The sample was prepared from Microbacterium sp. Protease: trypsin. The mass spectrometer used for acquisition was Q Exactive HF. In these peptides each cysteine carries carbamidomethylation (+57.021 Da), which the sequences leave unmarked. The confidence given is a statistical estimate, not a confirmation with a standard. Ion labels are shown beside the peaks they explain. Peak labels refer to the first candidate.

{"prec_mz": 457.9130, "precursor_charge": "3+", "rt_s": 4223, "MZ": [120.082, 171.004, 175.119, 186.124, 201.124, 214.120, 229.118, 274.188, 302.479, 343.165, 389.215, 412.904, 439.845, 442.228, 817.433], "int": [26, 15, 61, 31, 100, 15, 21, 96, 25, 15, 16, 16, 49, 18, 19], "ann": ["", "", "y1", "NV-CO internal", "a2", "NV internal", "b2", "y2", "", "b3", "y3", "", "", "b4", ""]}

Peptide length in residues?
It has 13 residues.

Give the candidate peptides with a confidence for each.
DLNVIASAAQDVR (99%)

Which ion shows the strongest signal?
The m/z 201.124 peak is a2, meaning the first 2 residues (DL), charge 1+, minus CO.